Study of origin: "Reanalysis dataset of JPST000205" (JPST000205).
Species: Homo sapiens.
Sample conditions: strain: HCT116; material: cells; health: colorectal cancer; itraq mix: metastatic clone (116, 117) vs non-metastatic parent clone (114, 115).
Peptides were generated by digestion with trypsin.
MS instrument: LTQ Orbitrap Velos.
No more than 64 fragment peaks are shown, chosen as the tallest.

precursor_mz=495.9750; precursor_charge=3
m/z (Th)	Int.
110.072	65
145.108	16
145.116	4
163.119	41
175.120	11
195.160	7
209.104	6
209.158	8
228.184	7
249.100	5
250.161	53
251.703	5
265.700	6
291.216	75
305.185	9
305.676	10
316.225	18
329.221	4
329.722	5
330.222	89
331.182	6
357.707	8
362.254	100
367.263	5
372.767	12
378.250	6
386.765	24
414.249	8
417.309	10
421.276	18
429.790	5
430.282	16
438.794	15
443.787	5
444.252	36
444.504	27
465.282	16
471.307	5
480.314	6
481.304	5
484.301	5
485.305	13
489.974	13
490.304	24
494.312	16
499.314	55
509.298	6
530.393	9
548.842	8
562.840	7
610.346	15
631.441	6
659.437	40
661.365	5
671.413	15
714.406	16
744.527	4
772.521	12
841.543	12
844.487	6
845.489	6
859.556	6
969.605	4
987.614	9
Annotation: 291.216 [y1 +K[+144.1021]]; 362.254 [y2 +A]; 499.314 [y3 +H]; 250.161 [y3++]; 714.406 [y5 +SQ]; 357.707 [y5++]; 414.249 [y6++ +I]; 417.309 [b1 +[+144.1021]-K[+144.1021]]; 209.158 [b1++]; 530.393 [b2 +I]; 265.700 [b2++]; 659.437 [b3 +E]; 330.222 [b3++]; 772.521 [b4 +I]; 386.765 [b4++]; 859.556 [b5 +S]; 430.282 [b5++]; 987.614 [b6 +Q]; 494.312 [b6++]; 562.840 [b7++ +H]; 481.304 [y3-H2O]; 610.346 [y4-NH3]; 305.676 [y4-NH3++]; 378.250 [b4-NH3++]; 841.543 [b5-H2O]; 421.276 [b5-H2O++]; 969.605 [b6-H2O]; 485.305 [b6-H2O++]; 631.441 [a3]; 744.527 [a4]; 489.974 [precursor-H2O+++]; 490.304 [precursor-NH3+++]; 209.104 [int. HA]; 110.072 [imm. H]
Top candidate: [+144.1021]-K[+144.1021]IEISQHAK[+144.1021], 0.99
Mods: an iTRAQ 4-plex tag on the N-terminus, an iTRAQ 4-plex tag on K1 and an iTRAQ 4-plex tag on K9
Monoisotopic mass: 1484.9040 Da
Precursor mass error: -0.6 ppm
Intensity explained: 70%
Bond coverage: 8 of 8
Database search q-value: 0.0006
Protein: Large ribosomal subunit protein eL43 (RPL37A, P61513)
Protein positions: 28-36
Precursor neutral mass: 1484.903 Da
Residues whose order the peaks leave open: none